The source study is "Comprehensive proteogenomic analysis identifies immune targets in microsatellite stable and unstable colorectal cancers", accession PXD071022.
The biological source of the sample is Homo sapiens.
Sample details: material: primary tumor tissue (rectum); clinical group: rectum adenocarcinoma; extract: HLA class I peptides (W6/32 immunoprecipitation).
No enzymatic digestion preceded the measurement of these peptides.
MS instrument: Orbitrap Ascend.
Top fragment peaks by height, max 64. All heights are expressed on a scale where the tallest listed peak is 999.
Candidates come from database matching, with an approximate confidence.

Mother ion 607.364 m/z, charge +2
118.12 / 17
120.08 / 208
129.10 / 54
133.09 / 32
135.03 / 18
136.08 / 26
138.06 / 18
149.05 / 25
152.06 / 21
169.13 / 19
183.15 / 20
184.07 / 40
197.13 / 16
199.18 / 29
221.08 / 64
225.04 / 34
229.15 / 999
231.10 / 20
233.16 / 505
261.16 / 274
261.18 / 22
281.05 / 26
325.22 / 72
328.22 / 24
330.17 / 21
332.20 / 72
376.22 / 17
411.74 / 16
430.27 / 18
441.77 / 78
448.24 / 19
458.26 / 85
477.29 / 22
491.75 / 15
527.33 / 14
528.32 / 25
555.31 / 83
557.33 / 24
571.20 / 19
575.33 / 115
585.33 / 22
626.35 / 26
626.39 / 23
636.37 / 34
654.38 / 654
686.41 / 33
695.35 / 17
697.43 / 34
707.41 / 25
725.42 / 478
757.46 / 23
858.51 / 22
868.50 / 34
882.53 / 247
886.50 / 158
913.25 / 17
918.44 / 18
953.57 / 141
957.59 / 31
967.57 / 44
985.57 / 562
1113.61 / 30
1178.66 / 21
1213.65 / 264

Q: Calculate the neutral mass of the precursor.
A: 1212.713 Da, where the mass equals 2 times (m/z − 1.00728).

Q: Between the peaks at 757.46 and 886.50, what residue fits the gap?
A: The match is glutamate (E): gap 129.04, residue mass 129.04.

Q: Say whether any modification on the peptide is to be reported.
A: None to report.

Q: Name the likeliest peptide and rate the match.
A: FLAPVKTEVPL
Est. probability: 0.99

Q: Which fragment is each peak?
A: y2 = 229.15; int. PVKTEV = 654.38; b9 = 985.57; a2 = 233.16; b2 = 261.16; y8 = 882.53; immonium F = 120.08; b8 = 886.50; y9 = 953.57; int. VKTE = 458.26; int. PVKTE = 555.31; y8^2 = 441.77; int. PVK = 325.22; b3 = 332.20; b9-18 = 967.57; b8-18 = 868.50; y6 = 686.41; b5 = 528.32; y3 = 328.22; b7 = 757.46; y9^2 = 477.29; a8 = 858.51; int. TEV = 330.17; int. TE = 231.10; int. PV-28 = 169.13; int. PV = 197.13

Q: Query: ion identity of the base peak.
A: Peak m/z 229.15 -> y2: the last 2 residues (PL), charge 1+.

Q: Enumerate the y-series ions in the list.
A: y2, y3, y6, y8 and y9.